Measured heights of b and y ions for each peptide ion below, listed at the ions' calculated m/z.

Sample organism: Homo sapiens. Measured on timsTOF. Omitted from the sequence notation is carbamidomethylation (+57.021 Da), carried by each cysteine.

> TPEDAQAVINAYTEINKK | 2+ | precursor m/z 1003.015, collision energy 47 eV
389.251	100	y(3)
443.177	86	b(4)
502.335	42	y(4)
642.273	53	b(6)
713.310	99	b(7)
732.425	82	y(6)
812.378	95	b(8)
1080.568	68	y(9)
1193.652	63	y(10)
1292.721	49	y(11)
1363.758	61	y(12)

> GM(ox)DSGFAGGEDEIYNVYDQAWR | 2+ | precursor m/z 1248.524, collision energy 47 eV
361.198	100	y(2)
560.294	29	y(4)
611.213	50	b(6)
682.250	43	b(7)
838.384	46	y(6)
1051.496	29	y(8)
1169.405	21	b(12)
1658.664	21	b(16)

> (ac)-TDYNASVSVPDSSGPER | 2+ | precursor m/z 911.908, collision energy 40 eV
259.092	30	b(2)
422.156	22	b(3)
458.236	31	y(4)
536.199	32	b(4)
545.268	37	y(5)
607.236	61	b(5)
632.300	38	y(6)
694.268	63	b(6)
747.327	13	y(7)
793.336	22	b(7)
844.380	100	y(8)
880.368	12	b(8)
943.448	38	y(9)
979.437	30	b(9)
1030.480	28	y(10)
1129.548	26	y(11)
1216.580	23	y(12)
1287.618	28	y(13)
1401.660	22	y(14)

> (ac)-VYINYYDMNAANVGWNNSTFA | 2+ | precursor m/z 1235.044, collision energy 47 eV
305.150	100	b(2)
425.203	33	y(4)
532.277	34	b(4)
539.246	55	y(5)
653.289	33	y(6)
695.340	18	b(5)
839.368	20	y(7)
858.403	34	b(6)
896.390	24	y(8)
973.430	24	b(7)
995.458	22	y(9)
1109.501	15	y(10)
1180.538	26	y(11)
1218.514	20	b(9)
1289.551	25	b(10)
1360.588	14	b(11)
1365.618	18	y(13)
1474.631	17	b(12)
1573.699	17	b(13)

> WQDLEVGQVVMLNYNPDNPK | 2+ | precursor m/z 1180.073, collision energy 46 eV
315.145	52	b(2)
358.208	60	y(3)
543.256	91	b(4)
570.288	100	y(5)
672.299	34	b(5)
684.331	61	y(6)
771.367	47	b(6)
828.389	33	b(7)
956.447	21	b(8)
961.437	66	y(8)
1055.516	34	b(9)
1074.521	24	y(9)
1154.584	23	b(10)
1205.562	50	y(10)
1285.625	36	b(11)
1304.630	40	y(11)
1398.709	31	b(12)
1512.752	32	b(13)
1687.847	32	y(15)

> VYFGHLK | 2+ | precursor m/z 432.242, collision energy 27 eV
260.197	15	y(2)
397.256	51	y(3)
410.207	11	b(3)
454.277	100	y(4)
604.288	10	b(5)
717.372	9	b(6)
764.409	24	y(6)

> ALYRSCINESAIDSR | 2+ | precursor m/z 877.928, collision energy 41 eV
185.128	36	b(2)
262.151	37	y(2)
377.178	21	y(3)
561.299	49	y(5)
591.325	39	b(5)
648.331	23	y(6)
751.356	20	b(6)
777.374	24	y(7)
891.417	21	y(8)
978.483	100	b(8)
1493.705	18	b(13)

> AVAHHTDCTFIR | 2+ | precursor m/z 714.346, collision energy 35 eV
288.203	33	y(2)
379.209	32	b(4)
516.268	34	b(5)
536.319	25	y(4)
617.315	24	b(6)
696.350	27	y(5)
732.342	23	b(7)
811.377	71	y(6)
912.424	98	y(7)
1049.483	100	y(8)
1186.542	30	y(9)
1257.579	9	y(10)

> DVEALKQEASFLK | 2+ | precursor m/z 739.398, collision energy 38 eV
260.197	44	y(2)
344.145	40	b(3)
407.265	60	y(3)
415.182	100	b(4)
494.297	60	y(4)
528.266	93	b(5)
565.334	18	y(5)
694.377	49	y(6)
784.420	17	b(7)
822.436	96	y(7)
950.531	22	y(8)
984.500	44	b(9)
1063.615	46	y(9)
1134.652	21	y(10)
1218.600	14	b(11)
1263.694	26	y(11)
1331.684	24	b(12)

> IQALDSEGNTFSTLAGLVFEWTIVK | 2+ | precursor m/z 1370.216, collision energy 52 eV
313.187	38	b(3)
541.298	54	b(5)
646.392	51	y(5)
814.394	35	b(8)
922.503	100	y(7)
928.437	39	b(9)
1029.485	56	b(10)

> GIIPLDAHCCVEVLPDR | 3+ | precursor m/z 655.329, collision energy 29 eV
284.197	42	b(3)
387.199	35	y(3)
500.283	52	y(4)
599.351	42	y(5)
642.795	53	y(10)^2+
678.313	60	y(11)^2+
728.394	54	y(6)
735.827	47	y(12)^2+
789.394	29	b(14)^2+
792.369	33	y(13)^2+
827.462	51	y(7)
840.895	100	y(14)^2+
897.437	48	y(15)^2+
987.493	57	y(8)
1137.518	20	b(10)
1147.523	26	y(9)
1284.582	31	y(10)
1355.620	17	y(11)
1365.629	19	b(12)

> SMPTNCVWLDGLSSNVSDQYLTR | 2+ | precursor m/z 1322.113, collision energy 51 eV
680.373	100	y(5)
790.322	92	b(7)
882.432	64	y(7)
1089.486	57	b(9)
1095.543	62	y(9)
1182.575	62	y(10)
1204.513	92	b(10)
1269.607	81	y(11)
1374.618	51	b(12)

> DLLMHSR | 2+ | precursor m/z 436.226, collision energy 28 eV
229.118	26	b(2)
342.202	27	b(3)
399.210	28	y(3)
530.250	100	y(4)
643.334	96	y(5)
756.419	21	y(6)

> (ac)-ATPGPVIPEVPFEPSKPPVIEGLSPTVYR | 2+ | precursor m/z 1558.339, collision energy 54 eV
437.251	100	y(3)
565.298	61	b(6)
635.351	45	y(5)
678.382	68	b(7)
892.489	81	y(8)
1560.794	34	b(15)